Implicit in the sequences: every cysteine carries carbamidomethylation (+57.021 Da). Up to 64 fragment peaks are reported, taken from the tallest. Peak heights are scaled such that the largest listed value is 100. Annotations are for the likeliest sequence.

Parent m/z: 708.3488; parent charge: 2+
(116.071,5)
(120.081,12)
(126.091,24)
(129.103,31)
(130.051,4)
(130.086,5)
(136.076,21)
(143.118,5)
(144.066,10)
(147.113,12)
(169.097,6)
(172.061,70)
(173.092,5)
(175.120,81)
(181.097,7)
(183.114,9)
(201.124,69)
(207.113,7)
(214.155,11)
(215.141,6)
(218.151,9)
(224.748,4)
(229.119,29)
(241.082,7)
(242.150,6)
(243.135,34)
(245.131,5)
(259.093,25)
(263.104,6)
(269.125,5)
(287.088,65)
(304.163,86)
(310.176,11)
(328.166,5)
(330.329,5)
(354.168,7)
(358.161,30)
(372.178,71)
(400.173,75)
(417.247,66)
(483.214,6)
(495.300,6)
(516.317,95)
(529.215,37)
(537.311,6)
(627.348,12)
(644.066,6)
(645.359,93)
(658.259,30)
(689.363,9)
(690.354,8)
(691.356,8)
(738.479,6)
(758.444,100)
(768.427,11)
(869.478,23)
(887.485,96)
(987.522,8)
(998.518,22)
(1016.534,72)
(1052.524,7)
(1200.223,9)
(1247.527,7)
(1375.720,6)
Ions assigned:
- 175.120: y1
- 304.163: y2
- 417.247: y3
- 516.317: y4
- 645.359: y5
- 758.444: y6
- 887.485: y7
- 1016.534: y8
- 172.061: b1
- 287.088: b2
- 400.173: b3
- 529.215: b4
- 658.259: b5
- 627.348: y5-H2O
- 869.478: y7-H2O
- 998.518: y8-H2O
- 144.066: a1
- 259.093: a2
- 372.178: a3
- 201.124: int(DL-CO)
- 215.141: int(LE-CO)
- 229.119: int(DL)
- 243.135: int(LE)
- 358.161: int(DLE)
Top hit: (ac)-EDLEELEVLER
Estimated confidence: 0.99
Could also be: none found
Modified residues: acetylation on the N-terminus
Theoretical neutral mass: 1414.6828 Da
Precursor error: +0.2 ppm
Intensity explained: 79%
Order not shown by the fragments: none

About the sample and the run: The biological source of the sample is Homo sapiens. Precursor fragmentation: HCD.